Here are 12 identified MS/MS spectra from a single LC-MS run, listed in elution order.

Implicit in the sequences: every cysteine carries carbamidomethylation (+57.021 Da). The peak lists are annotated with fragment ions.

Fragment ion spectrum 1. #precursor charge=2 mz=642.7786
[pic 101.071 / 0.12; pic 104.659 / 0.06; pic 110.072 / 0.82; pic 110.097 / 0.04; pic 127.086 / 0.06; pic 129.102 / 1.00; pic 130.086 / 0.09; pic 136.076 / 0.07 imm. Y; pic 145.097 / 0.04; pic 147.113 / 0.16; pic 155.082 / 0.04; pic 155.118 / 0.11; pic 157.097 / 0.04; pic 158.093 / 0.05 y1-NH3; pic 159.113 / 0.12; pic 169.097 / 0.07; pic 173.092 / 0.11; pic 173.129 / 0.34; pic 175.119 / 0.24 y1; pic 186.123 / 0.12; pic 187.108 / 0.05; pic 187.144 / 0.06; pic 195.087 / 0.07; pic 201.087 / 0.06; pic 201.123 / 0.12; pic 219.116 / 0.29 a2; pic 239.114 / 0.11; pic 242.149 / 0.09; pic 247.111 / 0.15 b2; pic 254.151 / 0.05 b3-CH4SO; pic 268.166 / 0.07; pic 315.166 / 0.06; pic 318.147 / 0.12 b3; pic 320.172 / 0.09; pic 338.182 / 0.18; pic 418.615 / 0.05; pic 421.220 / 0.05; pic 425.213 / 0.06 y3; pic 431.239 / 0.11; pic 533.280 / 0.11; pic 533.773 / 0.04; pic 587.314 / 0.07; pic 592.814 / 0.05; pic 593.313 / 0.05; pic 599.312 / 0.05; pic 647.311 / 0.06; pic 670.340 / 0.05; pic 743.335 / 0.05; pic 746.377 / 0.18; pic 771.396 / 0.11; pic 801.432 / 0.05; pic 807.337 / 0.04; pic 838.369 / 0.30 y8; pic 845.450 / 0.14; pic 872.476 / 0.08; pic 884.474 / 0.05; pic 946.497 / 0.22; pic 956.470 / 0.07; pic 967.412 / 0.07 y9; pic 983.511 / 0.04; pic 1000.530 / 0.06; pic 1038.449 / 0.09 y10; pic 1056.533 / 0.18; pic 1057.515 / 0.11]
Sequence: M[Oxidation]VAEPGSGDYSR
Probability correct: 90%
Mass error: -2.0 ppm
Protein match: Ribosomal RNA small subunit methyltransferase A (rsmA, Q7WG20)
Residues whose order the peaks leave open: M1-V2, P5-D9, Y10-S11
Apparently also in the isolation window: SLHTVVTDAQGR/2 at m/z 642.34, with b2 201.123, b3 338.182, y4 431.239, y6 647.311, y7 746.377, y8 845.450, y9 946.497

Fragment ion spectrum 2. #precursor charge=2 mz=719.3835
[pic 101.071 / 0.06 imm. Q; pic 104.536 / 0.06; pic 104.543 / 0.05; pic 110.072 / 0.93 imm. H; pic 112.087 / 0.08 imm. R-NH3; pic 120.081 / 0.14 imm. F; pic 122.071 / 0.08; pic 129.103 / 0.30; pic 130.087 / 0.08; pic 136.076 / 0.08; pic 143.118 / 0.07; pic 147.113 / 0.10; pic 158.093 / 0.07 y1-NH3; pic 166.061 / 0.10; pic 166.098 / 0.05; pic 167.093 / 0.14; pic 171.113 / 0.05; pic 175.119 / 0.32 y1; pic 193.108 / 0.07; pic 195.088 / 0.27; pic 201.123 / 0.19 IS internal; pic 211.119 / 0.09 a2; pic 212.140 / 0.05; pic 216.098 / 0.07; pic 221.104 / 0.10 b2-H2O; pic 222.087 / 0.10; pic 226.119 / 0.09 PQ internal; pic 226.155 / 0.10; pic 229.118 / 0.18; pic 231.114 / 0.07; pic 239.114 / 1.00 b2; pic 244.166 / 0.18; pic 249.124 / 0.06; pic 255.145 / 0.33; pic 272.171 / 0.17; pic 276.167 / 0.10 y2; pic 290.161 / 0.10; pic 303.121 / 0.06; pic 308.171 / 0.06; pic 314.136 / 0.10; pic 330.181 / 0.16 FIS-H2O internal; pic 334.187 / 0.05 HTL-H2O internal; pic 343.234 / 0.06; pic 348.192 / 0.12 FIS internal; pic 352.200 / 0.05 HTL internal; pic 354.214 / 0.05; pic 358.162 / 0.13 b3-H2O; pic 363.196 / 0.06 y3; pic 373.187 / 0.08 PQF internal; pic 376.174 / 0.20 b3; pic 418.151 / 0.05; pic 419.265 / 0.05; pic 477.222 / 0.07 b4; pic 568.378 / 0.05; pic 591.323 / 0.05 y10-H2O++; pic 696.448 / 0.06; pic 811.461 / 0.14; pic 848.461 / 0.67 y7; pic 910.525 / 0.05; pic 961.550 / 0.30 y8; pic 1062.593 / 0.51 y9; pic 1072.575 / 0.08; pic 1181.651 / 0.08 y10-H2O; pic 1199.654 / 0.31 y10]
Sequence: THHTLPQFISTR
Probability correct: 99%
Mass error: +0.0 ppm
Protein match: Aconitate hydratase B (acnB, A0A0H3LKS2)
Residues whose order the peaks leave open: T1-H2, P6-I9

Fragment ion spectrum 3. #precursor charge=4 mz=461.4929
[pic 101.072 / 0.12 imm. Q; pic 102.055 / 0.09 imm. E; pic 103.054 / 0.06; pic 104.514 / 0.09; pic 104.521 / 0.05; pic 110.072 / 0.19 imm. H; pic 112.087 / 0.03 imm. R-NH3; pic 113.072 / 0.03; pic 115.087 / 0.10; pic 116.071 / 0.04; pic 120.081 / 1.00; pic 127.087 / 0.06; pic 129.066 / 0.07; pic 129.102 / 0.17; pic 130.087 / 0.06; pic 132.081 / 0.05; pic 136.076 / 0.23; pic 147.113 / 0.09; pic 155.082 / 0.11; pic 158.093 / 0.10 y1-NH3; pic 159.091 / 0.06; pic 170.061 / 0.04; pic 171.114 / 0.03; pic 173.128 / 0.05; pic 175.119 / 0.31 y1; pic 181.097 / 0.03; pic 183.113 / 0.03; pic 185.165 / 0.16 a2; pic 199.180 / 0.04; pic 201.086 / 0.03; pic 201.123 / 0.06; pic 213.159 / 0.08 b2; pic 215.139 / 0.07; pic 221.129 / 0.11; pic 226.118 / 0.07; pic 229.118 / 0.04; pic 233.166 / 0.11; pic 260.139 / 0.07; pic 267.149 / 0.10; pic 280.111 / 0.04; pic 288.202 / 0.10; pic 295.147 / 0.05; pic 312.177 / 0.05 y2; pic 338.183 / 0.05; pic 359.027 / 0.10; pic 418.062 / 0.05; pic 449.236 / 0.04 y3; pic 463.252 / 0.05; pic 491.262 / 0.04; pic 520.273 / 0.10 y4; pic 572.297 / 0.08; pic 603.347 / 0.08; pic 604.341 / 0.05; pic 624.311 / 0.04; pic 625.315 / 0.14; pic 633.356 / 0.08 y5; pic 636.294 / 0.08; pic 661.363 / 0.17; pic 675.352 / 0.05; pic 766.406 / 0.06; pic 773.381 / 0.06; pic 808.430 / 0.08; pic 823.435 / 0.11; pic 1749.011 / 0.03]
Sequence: LVESDPQQAEILAHHR
Probability correct: 90%
Mass error: +2.2 ppm
Protein match: Glucose-6-phosphate isomerase (pgi, Q7WP01)
Residues whose order the peaks leave open: L1-V2, E3-I11

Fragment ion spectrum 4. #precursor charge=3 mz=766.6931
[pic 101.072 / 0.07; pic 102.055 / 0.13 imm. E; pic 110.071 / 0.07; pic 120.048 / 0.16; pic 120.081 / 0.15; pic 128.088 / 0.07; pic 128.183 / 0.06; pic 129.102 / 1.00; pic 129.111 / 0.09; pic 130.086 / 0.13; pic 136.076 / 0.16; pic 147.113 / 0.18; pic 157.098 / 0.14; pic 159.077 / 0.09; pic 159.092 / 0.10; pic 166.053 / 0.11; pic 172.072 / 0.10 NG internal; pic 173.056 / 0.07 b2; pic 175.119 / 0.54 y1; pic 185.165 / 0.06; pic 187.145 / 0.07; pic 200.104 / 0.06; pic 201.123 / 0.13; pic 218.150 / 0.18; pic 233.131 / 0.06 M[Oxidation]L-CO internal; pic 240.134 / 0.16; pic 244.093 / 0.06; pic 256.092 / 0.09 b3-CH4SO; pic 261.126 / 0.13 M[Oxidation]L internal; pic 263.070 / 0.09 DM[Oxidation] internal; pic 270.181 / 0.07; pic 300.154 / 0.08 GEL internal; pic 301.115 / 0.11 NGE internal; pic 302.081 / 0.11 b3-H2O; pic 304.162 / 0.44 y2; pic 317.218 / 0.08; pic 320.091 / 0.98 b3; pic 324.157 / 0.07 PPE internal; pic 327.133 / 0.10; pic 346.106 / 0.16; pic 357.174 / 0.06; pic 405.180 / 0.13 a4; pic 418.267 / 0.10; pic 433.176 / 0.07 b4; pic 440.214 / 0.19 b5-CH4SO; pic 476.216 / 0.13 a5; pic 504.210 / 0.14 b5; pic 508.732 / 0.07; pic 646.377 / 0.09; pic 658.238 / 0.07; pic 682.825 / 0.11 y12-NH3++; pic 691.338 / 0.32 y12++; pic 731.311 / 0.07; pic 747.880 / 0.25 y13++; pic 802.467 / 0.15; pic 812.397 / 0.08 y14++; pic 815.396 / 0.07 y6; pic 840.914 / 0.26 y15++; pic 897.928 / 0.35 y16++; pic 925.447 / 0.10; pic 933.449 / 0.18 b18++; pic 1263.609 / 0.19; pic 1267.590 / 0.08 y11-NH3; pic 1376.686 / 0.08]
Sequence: GDM[Oxidation]LANGELPPEAATPREEER
Probability correct: 99%
Mass error: -0.8 ppm
Protein match: Small ribosomal subunit protein uS3 (rpsC, Q7WRB9)
Residues whose order the peaks leave open: G1-D2, P10-T15, P16-E18

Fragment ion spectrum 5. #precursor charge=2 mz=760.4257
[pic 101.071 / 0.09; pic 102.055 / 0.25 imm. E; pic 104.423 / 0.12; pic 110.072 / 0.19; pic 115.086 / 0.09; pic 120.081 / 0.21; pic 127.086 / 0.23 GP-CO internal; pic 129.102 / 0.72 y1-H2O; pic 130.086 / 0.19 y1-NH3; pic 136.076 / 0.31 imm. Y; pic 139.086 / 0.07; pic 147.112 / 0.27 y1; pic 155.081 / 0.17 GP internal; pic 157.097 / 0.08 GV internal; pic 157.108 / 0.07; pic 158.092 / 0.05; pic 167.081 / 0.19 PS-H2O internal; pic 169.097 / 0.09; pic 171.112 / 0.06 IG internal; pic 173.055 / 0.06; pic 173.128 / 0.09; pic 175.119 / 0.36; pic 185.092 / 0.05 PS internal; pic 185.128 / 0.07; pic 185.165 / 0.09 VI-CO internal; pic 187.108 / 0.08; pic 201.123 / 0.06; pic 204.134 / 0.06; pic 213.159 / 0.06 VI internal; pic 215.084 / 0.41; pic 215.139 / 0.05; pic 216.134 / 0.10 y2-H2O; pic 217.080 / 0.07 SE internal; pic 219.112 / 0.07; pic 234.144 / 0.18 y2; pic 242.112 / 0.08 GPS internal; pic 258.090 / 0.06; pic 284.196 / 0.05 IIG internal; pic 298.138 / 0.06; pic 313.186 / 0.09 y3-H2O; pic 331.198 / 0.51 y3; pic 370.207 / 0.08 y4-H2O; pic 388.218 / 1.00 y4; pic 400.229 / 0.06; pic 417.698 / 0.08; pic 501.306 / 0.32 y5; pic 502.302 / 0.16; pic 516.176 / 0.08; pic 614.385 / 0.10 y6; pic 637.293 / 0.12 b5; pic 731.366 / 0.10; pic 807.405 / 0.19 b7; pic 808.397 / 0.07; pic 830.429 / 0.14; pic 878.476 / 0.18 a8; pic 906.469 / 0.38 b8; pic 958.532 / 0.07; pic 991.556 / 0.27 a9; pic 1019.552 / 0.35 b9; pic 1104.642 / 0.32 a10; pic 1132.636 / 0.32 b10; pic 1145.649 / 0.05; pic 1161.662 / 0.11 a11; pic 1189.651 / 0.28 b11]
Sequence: RYTSEIGVIIGPSK
Probability correct: 99%
Mass error: -2.5 ppm
Protein match: Glutamate dehydrogenase (gdhA, A0ABR4RHF3)
Residues whose order the peaks leave open: R1-E5, I6-G7

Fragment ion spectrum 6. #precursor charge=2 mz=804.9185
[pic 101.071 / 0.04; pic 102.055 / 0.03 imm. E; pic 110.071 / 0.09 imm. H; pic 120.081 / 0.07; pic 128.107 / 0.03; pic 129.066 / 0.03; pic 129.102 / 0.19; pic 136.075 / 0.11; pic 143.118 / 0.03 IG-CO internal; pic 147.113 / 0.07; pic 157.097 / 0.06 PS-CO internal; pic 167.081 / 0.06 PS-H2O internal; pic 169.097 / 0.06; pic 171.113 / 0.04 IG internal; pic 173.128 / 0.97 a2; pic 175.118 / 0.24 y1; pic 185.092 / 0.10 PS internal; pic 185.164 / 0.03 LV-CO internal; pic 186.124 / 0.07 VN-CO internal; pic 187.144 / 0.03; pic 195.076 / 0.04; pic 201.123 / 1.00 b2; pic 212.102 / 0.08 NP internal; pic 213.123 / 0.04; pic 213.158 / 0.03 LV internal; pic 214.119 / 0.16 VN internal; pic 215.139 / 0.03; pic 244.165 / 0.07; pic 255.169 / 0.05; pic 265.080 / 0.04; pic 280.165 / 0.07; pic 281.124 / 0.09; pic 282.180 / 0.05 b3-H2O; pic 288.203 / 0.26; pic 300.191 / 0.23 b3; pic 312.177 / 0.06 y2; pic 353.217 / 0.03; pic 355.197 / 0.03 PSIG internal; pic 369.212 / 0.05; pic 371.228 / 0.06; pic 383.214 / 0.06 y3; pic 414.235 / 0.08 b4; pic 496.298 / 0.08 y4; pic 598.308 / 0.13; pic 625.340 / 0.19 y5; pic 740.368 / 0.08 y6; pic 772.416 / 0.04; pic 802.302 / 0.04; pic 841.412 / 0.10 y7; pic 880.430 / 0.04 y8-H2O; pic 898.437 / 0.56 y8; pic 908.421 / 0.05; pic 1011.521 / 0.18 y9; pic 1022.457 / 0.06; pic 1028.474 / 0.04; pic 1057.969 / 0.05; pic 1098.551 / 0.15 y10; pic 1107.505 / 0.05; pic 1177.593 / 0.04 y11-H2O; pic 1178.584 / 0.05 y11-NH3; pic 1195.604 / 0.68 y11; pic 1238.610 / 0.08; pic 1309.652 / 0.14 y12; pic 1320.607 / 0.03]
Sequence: SLVNPSIGTDELAHR
Probability correct: 99%
Mass error: -2.7 ppm
Protein match: Phenylalanine--tRNA ligase beta subunit (pheT, Q7WKR4)
Residues whose order the peaks leave open: S1-L2

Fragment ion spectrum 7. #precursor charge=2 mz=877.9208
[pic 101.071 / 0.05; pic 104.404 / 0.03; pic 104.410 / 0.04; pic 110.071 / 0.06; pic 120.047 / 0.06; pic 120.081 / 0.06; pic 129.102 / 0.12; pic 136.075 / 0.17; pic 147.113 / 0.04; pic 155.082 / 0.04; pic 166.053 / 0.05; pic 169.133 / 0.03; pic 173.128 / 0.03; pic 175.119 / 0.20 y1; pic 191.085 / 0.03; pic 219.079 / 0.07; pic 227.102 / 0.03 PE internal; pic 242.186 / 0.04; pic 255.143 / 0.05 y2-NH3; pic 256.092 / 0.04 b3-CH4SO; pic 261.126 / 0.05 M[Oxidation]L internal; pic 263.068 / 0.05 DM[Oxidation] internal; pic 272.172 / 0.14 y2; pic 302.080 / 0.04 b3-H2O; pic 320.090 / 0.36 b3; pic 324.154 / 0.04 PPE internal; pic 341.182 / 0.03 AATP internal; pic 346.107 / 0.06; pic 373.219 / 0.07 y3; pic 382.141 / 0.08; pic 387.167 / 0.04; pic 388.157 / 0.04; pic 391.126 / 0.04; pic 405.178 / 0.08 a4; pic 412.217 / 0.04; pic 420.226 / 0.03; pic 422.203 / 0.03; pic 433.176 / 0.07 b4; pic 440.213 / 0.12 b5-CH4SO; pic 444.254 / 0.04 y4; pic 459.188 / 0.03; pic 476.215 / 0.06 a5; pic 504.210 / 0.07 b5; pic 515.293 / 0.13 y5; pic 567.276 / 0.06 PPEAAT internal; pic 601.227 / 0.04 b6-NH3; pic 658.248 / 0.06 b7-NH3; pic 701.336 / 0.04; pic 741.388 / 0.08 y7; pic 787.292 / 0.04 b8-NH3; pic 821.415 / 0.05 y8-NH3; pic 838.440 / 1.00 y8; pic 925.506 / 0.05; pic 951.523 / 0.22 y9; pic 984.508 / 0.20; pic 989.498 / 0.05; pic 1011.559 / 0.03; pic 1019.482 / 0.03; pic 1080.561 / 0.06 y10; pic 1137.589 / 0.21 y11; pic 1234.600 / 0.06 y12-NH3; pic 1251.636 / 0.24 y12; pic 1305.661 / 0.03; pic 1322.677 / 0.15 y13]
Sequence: GDM[Oxidation]LANGELPPEAATPR
Probability correct: 99%
Mass error: -2.0 ppm
Protein match: Small ribosomal subunit protein uS3 (rpsC, Q7WRB9)
Residues whose order the peaks leave open: G1-M3, P11-E12

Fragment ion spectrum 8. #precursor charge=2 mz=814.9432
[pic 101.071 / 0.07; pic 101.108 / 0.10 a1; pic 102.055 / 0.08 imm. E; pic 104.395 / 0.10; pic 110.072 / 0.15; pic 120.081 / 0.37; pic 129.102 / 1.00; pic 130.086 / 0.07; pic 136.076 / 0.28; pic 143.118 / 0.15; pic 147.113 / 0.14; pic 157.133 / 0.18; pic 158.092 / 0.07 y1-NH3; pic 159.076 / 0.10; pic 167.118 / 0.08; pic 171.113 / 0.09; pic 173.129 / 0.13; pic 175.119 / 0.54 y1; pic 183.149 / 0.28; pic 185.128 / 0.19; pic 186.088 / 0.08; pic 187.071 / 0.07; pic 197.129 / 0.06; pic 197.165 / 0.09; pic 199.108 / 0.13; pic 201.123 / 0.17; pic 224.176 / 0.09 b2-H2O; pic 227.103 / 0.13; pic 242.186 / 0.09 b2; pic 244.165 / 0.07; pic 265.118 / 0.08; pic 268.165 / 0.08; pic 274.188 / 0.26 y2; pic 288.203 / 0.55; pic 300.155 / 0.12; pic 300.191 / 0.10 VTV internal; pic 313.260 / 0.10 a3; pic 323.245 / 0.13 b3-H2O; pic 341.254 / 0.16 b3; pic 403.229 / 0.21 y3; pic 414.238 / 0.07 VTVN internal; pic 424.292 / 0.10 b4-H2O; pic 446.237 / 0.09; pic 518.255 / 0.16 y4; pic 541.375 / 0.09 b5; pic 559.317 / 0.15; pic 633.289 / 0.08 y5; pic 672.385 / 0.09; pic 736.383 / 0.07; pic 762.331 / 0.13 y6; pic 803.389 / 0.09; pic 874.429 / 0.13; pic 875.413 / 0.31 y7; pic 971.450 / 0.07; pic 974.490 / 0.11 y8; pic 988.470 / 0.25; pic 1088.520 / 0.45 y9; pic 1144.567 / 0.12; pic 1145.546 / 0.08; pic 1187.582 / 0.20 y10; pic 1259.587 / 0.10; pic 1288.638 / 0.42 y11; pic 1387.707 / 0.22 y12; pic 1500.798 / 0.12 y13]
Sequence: KLVTVNVLEDDEVR
Probability correct: 99%
Mass error: -3.8 ppm
Protein match: Glutaredoxin (grxD, A0ABR4RLE8)
Residues whose order the peaks leave open: none

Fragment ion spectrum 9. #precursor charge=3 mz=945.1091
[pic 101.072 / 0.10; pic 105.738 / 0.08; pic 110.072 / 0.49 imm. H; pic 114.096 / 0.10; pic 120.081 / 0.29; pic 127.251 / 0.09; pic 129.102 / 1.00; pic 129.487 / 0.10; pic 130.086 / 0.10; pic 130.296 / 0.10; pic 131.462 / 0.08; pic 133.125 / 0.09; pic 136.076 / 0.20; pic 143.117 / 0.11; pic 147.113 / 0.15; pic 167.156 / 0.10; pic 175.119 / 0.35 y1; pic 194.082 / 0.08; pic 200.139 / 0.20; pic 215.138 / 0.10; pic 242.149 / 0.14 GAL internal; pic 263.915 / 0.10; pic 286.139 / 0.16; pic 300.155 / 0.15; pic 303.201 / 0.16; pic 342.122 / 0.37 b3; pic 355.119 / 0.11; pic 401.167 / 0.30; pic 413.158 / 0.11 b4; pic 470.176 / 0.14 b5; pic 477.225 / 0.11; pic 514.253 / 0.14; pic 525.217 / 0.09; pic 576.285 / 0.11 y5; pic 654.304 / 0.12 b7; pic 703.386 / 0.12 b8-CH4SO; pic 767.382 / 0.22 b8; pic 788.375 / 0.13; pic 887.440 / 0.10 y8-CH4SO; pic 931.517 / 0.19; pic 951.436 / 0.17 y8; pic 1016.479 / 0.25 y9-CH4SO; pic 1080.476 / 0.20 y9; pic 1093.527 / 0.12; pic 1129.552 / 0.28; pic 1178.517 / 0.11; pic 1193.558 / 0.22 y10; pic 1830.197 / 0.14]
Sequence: M[Oxidation]GHAGALISGGADTADAKLEVM[Oxidation]EACGIR
Probability correct: 90%
Mass error: -5.3 ppm
Protein match: Succinate--CoA ligase [ADP-forming] subunit alpha (sucD, A0ABR4RC28)
Residues whose order the peaks leave open: M1-H3, A6-L7, S9-K18, V21-E23, A24-I27

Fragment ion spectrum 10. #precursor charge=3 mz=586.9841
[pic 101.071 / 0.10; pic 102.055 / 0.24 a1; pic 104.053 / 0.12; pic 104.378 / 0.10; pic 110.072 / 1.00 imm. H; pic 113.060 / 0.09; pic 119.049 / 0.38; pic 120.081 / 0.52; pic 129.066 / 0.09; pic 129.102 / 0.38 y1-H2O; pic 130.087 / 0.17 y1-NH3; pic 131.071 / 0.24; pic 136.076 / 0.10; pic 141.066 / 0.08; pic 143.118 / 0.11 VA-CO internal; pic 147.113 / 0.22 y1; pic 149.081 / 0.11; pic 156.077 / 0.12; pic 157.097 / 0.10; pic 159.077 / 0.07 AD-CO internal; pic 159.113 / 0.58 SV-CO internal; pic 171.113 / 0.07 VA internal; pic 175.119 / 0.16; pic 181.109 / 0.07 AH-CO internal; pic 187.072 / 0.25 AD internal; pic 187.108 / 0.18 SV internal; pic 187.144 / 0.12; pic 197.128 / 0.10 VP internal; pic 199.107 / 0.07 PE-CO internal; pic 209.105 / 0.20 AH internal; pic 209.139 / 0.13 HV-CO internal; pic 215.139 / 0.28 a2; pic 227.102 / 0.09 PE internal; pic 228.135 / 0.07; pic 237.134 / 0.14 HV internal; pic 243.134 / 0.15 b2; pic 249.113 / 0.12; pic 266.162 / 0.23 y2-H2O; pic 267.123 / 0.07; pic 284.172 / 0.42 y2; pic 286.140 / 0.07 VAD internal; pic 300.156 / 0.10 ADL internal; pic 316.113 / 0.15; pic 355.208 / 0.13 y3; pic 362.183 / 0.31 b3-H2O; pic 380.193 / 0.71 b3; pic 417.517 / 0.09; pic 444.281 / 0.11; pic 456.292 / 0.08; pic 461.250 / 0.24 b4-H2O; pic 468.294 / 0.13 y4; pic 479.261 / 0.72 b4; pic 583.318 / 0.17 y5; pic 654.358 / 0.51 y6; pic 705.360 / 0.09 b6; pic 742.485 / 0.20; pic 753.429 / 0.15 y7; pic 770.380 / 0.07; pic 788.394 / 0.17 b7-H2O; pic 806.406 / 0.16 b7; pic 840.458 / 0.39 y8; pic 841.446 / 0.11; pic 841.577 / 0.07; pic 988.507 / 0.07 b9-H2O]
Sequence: EIHVPETISVADLAHK
Probability correct: 99%
Mass error: -0.4 ppm
Protein match: Translation initiation factor IF-2 (infB, Q7WHG2)
Residues whose order the peaks leave open: E1-I2, P5-E6

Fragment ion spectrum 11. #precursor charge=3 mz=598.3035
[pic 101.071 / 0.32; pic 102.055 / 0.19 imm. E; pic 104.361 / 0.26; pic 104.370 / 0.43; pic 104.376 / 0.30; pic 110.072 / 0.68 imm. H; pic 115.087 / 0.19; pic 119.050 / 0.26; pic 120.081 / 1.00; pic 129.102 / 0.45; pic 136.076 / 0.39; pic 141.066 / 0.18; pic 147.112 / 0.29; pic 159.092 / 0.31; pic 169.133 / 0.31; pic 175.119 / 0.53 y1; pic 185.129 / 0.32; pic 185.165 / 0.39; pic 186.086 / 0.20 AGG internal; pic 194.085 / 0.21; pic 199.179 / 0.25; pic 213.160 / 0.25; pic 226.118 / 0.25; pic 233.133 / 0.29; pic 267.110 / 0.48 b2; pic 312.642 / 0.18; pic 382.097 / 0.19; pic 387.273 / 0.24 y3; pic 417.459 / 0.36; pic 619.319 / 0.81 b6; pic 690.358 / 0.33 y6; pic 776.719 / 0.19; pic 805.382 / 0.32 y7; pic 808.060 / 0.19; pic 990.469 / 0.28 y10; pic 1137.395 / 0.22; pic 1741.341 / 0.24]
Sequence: HEPALALAGGADGMDLVR
Probability correct: 90%
Mass error: -2.8 ppm
Protein match: Ribosomal protein uL3 glutamine methyltransferase (prmB, A0ABR4RCS2)
Residues whose order the peaks leave open: H1-E2, P3-A6, L7-A8, G9-A11, G13-D15, L16-V17

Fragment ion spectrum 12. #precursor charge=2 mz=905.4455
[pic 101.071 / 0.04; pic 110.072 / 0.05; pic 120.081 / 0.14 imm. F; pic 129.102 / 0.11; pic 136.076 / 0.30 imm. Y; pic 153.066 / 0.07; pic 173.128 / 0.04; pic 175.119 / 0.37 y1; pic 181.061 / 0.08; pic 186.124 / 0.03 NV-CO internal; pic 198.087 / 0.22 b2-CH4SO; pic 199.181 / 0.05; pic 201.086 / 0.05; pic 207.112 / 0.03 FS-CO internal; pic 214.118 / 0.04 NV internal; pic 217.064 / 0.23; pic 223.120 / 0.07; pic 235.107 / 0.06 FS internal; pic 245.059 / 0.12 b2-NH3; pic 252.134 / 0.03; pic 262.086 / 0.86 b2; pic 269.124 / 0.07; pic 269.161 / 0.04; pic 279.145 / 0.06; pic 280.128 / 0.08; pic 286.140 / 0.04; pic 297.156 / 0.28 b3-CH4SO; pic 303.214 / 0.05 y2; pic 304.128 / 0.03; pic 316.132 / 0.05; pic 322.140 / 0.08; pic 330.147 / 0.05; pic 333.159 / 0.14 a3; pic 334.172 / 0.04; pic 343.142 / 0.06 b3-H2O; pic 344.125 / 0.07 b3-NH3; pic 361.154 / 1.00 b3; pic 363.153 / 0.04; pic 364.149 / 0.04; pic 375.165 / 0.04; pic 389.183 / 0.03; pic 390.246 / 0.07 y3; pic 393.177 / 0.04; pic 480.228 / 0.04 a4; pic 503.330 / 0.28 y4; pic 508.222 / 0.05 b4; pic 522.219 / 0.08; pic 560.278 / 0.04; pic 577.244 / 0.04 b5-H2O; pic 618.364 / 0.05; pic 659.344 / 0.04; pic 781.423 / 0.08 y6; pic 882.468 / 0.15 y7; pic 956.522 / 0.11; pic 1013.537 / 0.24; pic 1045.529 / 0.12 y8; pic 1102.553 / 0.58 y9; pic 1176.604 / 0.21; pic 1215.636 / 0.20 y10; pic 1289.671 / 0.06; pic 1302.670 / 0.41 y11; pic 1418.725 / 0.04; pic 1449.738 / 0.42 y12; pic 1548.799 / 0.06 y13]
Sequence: M[Oxidation]NVFSLGYTYDLSKR
Probability correct: 99%
Mass error: -0.2 ppm
Protein match: N-acetyltransferase YedL (L490_3623, A0ABR4RMM7)
Residues whose order the peaks leave open: M1-N2, Y10-D11
Apparently also in the isolation window: SAYAEIYGPTVVGGVGDR/2 at m/z 905.95, with b3 322.140, b4 393.177, b5 522.219, y6 560.278, y7 659.344, y10 956.522, y11 1013.537, y12 1176.604, y14 1418.725

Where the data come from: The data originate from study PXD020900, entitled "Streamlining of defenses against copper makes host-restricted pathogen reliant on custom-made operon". Biological source: Bordetella bronchiseptica. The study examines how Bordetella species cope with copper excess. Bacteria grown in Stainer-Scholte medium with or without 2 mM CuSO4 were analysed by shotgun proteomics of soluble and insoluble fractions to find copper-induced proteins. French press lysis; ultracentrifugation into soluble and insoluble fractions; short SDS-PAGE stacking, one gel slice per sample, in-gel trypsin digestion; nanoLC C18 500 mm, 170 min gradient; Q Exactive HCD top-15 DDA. Experimental condition: material: cells; medium: Stainer-Scholte medium. The proteins had been digested by trypsin. Spectra were acquired on Q Exactive.